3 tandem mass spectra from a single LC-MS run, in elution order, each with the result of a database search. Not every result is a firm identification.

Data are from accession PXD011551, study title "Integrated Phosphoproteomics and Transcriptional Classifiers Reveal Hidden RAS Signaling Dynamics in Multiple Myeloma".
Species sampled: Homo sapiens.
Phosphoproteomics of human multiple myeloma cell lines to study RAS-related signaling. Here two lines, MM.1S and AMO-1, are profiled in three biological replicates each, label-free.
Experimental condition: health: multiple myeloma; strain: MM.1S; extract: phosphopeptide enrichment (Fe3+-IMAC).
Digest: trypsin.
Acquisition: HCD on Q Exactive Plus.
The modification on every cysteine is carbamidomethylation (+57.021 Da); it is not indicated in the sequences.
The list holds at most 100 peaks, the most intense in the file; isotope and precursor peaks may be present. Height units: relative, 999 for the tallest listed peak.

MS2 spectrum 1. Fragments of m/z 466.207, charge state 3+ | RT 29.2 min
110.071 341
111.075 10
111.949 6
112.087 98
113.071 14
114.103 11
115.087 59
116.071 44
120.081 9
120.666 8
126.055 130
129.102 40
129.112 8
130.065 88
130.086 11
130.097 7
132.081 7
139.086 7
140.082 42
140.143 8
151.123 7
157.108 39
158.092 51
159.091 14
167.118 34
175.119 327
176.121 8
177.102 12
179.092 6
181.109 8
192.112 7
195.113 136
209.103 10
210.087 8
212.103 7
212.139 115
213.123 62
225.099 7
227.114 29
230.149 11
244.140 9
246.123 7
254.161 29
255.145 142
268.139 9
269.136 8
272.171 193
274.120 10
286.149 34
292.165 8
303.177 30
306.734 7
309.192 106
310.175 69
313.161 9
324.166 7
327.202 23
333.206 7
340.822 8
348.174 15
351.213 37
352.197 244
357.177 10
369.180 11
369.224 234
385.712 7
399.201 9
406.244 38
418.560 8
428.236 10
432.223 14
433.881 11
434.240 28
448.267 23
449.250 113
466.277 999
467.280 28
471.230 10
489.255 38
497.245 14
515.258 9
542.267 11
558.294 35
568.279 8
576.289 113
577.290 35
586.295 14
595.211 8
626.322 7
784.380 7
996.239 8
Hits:
1. SRSTT[+79.9663]AHSWQR (likely)
2. SRS[+79.9663]TTAHSWQR (long shot)
3. SRST[+79.9663]TAHSWQR (long shot)
Peak annotations, assuming the first: 110.07 imm. H; 111.08 imm. H isotope; 112.09 imm. R-NH3; 129.11 imm. R; 157.11 y1-H2O; 158.09 y1-NH3; 159.09 imm. W; 175.12 y1; 176.12 y1 isotope; 227.11 b2-NH3; 244.14 b2; 286.15 y2-NH3; 303.18 y2; 313.16 b3-H2O; 348.17 y5-H2O++; 357.18 y5++; 432.22 b4; 489.26 y3; 515.26 b5-H3PO4; 576.29 y4; 577.29 y4 isotope; 586.30 b6-H3PO4; 784.38 y6

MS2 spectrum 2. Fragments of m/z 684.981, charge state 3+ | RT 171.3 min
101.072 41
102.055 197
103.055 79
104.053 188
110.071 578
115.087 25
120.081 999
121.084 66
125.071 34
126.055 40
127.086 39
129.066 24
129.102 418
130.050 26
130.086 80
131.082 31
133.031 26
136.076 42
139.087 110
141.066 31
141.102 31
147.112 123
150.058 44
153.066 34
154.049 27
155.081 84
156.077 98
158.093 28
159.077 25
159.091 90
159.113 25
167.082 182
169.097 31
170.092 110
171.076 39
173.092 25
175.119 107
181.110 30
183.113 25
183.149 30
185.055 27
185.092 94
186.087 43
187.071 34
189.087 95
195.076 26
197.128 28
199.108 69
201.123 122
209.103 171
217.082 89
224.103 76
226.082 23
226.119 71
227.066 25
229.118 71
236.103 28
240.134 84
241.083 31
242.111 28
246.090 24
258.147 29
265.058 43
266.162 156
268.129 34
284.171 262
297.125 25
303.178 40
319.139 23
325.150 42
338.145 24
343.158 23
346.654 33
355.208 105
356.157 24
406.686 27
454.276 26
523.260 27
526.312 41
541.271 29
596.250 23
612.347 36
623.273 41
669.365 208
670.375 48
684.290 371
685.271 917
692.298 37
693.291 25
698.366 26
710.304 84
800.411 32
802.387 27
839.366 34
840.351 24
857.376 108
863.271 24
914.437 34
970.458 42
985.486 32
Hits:
1. S[+79.9663]PTGPSNSFLANMGGTVAHK (very likely)
Peak annotations: 104.05 imm. M; 110.07 imm. H; 120.08 imm. F; 121.08 imm. F isotope; 127.09 int GP-CO; 129.10 y1-H2O; 130.09 y1-NH3; 131.08 int TG-CO; 141.07 int TG-H2O; 147.11 y1; 155.08 int GP; 158.09 int AN-CO; 159.08 int TG; 167.08 b2-H3PO4; 181.11 int AH-CO; 183.11 int TV-H2O; 185.09 int PS; 186.09 int AN; 199.11 int PT; 201.12 int TV; 209.10 int AH; 224.10 int GPS-H2O; 242.11 int GPS; 246.09 int NM; 265.06 b2; 266.16 y2-H2O; 268.13 b3-H3PO4; 284.17 y2; 325.15 b4-H3PO4; 343.16 int TGPS; 355.21 y3; 356.16 int GPSN; 454.28 y4; 541.27 y11-NH3++; 612.35 y6; 623.27 b7-H3PO4; 669.37 y7; 710.30 b8-H3PO4; 800.41 y8; 857.38 b9-H3PO4; 970.46 b10-H3PO4; 985.49 y10

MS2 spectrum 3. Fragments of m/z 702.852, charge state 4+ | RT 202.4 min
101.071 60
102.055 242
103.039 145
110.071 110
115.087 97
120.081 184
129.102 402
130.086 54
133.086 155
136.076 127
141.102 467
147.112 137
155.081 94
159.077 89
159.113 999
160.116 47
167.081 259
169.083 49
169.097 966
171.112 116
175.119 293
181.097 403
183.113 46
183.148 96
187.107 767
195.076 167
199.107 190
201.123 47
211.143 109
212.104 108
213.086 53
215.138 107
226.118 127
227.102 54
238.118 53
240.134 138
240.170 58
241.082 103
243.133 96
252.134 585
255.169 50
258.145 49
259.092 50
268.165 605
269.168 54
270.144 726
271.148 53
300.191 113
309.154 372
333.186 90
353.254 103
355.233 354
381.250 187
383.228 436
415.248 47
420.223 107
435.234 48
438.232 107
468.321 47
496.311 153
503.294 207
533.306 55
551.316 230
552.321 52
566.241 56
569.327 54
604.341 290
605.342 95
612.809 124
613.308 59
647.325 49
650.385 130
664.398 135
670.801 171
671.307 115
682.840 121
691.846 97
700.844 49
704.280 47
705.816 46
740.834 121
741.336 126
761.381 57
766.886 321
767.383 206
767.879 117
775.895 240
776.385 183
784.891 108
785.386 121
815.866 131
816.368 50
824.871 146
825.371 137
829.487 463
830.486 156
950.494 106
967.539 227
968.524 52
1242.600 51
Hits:
1. SVLPTAIPAVLPAAS[+79.9663]PCSS[+79.9663]PKTGLSAR (likely)
2. SVLPTAIPAVLPAAS[+79.9663]PCS[+79.9663]SPKTGLSAR (long shot)
Peak annotations, assuming the first: 159.11 a2; 160.12 a2 isotope; 169.10 b2-H2O; 175.12 y1; 187.11 b2; 240.13 int PAA; 252.13 int PTA-H2O; 258.15 int GLS; 268.17 int PAV; 269.17 int PAV isotope; 270.14 int PTA; 271.15 int PTA isotope; 300.19 b3; 333.19 y3; 381.25 int IPAV; 383.23 int LPTA; 415.25 y8++; 503.29 y5; 551.32 b6-H2O; 552.32 b6-H2O isotope; 569.33 b6; 604.34 y6; 605.34 y6 isotope; 664.40 b7-H2O; 670.80 y12++; 671.31 y12++ isotope; 740.83 y14-H3PO4++; 741.34 y14-H3PO4++ isotope; 824.87 y16-H3PO4++; 825.37 y16-H3PO4++ isotope; 829.49 y8; 830.49 y8 isotope